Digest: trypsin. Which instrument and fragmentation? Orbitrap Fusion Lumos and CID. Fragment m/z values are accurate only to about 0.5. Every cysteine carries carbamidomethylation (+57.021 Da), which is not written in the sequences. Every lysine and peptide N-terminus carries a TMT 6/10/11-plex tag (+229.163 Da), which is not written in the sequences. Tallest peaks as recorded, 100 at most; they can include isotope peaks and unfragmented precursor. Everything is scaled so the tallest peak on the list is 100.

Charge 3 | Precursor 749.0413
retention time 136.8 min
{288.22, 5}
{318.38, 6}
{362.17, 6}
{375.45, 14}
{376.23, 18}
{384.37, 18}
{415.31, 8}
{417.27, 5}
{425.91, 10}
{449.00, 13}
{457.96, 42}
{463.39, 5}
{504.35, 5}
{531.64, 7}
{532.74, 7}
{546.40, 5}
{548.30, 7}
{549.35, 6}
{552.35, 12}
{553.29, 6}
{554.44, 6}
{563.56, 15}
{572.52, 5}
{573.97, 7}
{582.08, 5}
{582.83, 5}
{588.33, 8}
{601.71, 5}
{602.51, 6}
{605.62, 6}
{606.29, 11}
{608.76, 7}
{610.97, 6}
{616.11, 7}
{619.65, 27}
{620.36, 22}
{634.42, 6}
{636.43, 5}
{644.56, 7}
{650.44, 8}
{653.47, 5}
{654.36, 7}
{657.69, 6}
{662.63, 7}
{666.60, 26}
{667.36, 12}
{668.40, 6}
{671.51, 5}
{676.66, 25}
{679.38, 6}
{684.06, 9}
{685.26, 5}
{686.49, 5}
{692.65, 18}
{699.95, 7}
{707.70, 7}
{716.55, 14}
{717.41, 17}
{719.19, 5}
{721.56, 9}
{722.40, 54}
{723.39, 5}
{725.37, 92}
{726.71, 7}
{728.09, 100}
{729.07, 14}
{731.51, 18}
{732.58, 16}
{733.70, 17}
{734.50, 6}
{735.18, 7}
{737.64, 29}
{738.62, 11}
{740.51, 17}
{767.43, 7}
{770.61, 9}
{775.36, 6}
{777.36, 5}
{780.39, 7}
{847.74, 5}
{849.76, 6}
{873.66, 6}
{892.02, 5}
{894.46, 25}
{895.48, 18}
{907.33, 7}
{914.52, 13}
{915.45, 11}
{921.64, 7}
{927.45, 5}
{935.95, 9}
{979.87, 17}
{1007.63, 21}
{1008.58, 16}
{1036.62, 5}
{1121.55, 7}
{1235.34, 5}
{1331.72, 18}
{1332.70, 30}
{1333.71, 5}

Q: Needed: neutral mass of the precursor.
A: Evaluating 3 × (m/z − 1.00728) gives 2244.102 Da.

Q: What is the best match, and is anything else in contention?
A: GAGHTNM(ox)PNLLNTMMELR
Certainty: 0.99

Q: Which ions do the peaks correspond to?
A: y2 at 288.22, b6²⁺ at 384.37, b3 at 415.31, y3 at 417.27, b7²⁺ at 457.96, y4 at 548.30, b4 at 552.35, b4 iso1 at 553.29, b9²⁺ at 563.56, b10²⁺ at 619.65, b5 at 653.47, y11²⁺ at 666.60, b11²⁺ at 676.66, y5 at 679.38, b12²⁺ at 733.70, b6 at 767.43, y6 at 780.39, y7 at 894.46, y7 iso1 at 895.48, b7 at 914.52, b16²⁺ or y17²⁺ at 979.87, y8 at 1007.63, y8 iso1 at 1008.58, y11 at 1331.72

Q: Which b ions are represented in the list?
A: b3, b4, b5, b6, b7, b9, b10, b11 and b12.

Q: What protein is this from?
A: Chromodomain-helicase-DNA-binding protein 8 (CHD8, Q9HCK8), residues 1075 to 1092.

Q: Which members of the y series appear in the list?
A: y2, y3, y4, y5, y6, y7, y8 and y11.

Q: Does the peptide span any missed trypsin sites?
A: No missed cleavages.